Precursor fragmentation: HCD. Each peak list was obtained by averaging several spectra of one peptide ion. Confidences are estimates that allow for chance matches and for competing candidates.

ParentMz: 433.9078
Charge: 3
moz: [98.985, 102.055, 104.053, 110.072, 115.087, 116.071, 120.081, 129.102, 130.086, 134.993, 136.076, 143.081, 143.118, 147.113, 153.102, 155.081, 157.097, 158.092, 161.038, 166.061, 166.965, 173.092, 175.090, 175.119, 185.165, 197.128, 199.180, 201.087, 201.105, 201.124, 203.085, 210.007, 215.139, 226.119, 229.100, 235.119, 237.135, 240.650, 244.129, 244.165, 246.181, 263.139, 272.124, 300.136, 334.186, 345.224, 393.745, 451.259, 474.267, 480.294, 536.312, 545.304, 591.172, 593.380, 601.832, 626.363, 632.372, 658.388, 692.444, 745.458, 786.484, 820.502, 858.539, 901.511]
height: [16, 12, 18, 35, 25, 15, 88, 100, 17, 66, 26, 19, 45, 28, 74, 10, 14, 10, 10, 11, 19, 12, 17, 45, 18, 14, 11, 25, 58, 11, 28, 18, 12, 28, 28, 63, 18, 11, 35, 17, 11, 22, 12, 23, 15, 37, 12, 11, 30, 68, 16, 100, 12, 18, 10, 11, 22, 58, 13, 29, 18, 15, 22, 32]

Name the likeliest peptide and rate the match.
{"PMAVDKLAEGIR": "very strong"}

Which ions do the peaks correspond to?
102.06 [immonium E]; 104.05 [immonium M]; 158.09 [y1-NH3]; 175.12 [y1]; 201.11 [a2]; 229.10 [b2]; 300.14 [b3]; 345.22 [y3]; 393.75 [y7++]; 451.26 [y8++]; 474.27 [y4]; 536.31 [y10++]; 545.30 [y5]; 601.83 [y11++]; 658.39 [y6]; 786.48 [y7]; 901.51 [y8]

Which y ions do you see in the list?
y1, y3, y4, y5, y6, y7, y8, y10 and y11.

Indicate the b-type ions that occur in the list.
b2 and b3.

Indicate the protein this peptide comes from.
Transaldolase B (talB, P0A870), residues 289 to 300.